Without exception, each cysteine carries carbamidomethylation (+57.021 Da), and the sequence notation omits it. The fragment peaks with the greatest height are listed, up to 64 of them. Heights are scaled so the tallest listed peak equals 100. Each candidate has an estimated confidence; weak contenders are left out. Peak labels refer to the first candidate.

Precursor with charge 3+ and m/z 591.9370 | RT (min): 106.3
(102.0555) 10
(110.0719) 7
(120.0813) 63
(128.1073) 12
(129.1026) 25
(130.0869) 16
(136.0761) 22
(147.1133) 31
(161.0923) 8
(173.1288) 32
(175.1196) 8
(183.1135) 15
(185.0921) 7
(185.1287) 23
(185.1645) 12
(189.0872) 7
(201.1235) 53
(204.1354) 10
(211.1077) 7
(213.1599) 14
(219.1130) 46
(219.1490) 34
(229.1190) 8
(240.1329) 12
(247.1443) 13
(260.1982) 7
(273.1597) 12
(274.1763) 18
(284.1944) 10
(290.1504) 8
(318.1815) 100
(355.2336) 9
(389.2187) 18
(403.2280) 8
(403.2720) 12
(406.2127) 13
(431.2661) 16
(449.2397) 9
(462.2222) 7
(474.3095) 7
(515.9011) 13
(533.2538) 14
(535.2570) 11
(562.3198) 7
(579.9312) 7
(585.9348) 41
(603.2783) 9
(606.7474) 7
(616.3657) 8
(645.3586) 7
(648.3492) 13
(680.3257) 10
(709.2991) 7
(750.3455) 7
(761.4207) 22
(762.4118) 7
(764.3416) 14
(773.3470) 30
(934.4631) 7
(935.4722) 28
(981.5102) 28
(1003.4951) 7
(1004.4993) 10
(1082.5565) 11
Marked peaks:
  147.1133 y1 +K
  161.0923 y3++ +SS
  449.2397 y5 +AG
  562.3198 y6 +I
  773.3470 y16++
  515.9011 y16+++
  229.1190 b2 +EV
  129.1026 y1-H2O
  130.0869 y1-NH3
  764.3416 y16-H2O++
  211.1077 b2-H2O
  102.0555 a1
  201.1235 a2
  585.9348 prec-H2O+++
  355.2336 int. AVIA
  136.0761 immonium Y
Ranked matches:
* EVGPADQGSYAVIAGSSK plus a calcium ion in place of two protons (+37.947 Da), site not determined (prob. 40%)

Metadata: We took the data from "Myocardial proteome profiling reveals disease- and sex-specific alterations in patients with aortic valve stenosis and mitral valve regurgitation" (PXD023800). Species of origin: Homo sapiens. Recorded for this sample: run type: pooled QC; method: Q Exactive HF-X, label-free data-dependent acquisition, unfractionated. Protease: trypsin. Peptides were fragmented with HCD.